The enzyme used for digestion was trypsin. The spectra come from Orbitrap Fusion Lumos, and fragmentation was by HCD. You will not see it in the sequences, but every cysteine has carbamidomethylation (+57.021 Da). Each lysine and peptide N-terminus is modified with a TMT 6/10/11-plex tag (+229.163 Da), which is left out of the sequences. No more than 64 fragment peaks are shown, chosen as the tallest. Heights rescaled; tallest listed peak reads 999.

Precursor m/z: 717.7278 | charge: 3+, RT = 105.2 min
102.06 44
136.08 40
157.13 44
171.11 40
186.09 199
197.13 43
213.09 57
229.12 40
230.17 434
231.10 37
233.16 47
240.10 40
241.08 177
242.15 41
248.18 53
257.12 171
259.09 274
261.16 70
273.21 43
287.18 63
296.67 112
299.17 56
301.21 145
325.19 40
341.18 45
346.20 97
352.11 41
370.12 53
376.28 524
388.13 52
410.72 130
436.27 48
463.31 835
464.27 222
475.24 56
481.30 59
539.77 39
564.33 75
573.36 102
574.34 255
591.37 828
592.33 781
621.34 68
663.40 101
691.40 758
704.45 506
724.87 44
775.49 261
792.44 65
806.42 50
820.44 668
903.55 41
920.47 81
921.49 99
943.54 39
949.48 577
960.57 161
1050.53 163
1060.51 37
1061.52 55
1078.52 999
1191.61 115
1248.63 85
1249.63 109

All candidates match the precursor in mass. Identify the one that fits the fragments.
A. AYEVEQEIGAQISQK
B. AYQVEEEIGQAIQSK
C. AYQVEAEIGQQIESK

AYQVEEEIGQAIQSK, labeled B.

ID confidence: 99%
Annotation: 376.28 is y1, 463.31 is y2, 591.37 is y3, 704.45 is y4, 775.49 is y5, 903.55 is y6, 960.57 is y7, 301.21 is b1, 464.27 is b2, 592.33 is b3, 691.40 is b4, 820.44 is b5, 949.48 is b6, 1078.52 is b7, 1191.61 is b8, 1248.63 is b9, 573.36 is y3-H2O, 574.34 is y3-NH3, 287.18 is y3-H2O++, 943.54 is y7-NH3, 1060.51 is b7-H2O, 273.21 is a1, 436.27 is a2, 564.33 is a3, 663.40 is a4, 792.44 is a5, 921.49 is a6, 1050.53 is a7, 171.11 is internal IG, 186.09 is internal GQ, 229.12 is internal VE, 231.10 is internal EE-CO, 241.08 is internal EE-H2O, 242.15 is internal IQ, 257.12 is internal GQA, 259.09 is internal EE, 299.17 is internal IGQ, 370.12 is internal EEE-H2O, 388.13 is internal EEE, 102.06 is Imm-E, 136.08 is Imm-Y, 230.17 is cleaved tag, 1249.63 is b9 isotope